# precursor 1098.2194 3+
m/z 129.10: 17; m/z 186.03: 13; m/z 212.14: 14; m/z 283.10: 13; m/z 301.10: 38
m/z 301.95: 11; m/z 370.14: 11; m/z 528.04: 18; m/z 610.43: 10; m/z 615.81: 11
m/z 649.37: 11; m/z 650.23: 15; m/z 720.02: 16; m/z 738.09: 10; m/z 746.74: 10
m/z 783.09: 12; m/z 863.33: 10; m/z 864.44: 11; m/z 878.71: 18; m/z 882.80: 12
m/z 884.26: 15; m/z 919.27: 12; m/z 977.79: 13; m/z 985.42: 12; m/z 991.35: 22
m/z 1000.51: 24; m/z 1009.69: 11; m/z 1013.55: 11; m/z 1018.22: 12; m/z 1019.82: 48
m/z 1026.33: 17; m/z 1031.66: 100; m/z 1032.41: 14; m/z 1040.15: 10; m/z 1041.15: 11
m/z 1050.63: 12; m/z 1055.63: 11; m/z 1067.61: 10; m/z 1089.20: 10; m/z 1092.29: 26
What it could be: {"LSPNASATSSTTHTTGGQTPSTSSGLHAIQLPGK": "60%"}
Peak labels: 301.10 y3, 863.33 y8, 1019.82 y21++, 1031.66 y32+++, 129.10 y1-H2O, 186.03 y2-H2O, 283.10 y3-H2O, 1000.51 b11-NH3, 1092.29 p-H2O+++

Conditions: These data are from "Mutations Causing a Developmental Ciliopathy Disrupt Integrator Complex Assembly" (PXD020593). The study covers Drosophila melanogaster and Homo sapiens. Recorded for this sample: strain: S2. Proteolytic enzyme: trypsin. Instrument: Orbitrap Fusion. Fragment masses are of low resolution, good to about 0.5 m/z.